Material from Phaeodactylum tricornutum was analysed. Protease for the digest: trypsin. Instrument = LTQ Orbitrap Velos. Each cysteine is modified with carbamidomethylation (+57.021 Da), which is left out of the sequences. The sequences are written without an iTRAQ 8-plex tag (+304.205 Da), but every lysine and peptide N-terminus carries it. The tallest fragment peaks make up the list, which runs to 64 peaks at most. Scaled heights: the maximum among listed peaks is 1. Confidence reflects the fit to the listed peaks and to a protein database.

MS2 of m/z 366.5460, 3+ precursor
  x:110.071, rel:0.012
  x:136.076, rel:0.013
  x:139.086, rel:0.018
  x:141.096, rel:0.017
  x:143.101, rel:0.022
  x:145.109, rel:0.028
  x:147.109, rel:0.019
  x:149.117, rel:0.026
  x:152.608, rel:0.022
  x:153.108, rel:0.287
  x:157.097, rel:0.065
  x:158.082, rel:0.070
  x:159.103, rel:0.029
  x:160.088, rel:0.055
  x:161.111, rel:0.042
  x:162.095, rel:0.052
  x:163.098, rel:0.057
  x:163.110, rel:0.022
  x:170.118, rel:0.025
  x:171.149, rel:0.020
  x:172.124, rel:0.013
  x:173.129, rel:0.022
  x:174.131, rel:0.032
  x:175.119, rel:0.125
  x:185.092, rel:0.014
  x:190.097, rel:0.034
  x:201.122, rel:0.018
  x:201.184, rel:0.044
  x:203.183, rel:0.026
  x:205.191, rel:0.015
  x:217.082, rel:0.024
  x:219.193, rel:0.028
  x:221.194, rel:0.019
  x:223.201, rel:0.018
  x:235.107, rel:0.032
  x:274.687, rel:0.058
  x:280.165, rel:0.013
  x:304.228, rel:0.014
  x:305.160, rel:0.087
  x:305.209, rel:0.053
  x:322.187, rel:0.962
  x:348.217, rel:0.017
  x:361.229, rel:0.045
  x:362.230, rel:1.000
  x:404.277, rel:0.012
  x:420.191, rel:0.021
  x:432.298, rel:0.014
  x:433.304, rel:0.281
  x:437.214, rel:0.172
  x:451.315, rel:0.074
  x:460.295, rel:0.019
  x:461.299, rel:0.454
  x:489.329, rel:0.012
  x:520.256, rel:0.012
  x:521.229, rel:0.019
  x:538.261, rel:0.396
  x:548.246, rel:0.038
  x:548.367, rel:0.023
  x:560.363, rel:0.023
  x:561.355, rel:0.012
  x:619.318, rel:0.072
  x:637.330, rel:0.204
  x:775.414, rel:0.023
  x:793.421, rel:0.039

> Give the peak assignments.
175.119: y1
322.187: y2
437.214: y3
538.261: y4
637.330: y5
362.230: b1
461.299: b2
305.160: y2-NH3
420.191: y3-NH3
520.256: y4-H2O
521.229: y4-NH3
619.318: y5-H2O
433.304: a2
173.129: int(VT-CO)
201.122: int(VT)
217.082: int(TD)

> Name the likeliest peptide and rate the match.
GVVTDFR (near certain, 99%)

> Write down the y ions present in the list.
y1, y2, y3, y4 and y5.

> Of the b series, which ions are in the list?
b1 and b2.

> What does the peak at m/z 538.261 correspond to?
The m/z 538.261 peak is y4, meaning the last 4 residues (TDFR), charge 1+.

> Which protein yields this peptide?
Aminoacyl-transfer RNA synthetases class-II family profile domain-containing protein (PHATRDRAFT_44902, B7FW24), residues 118 to 124.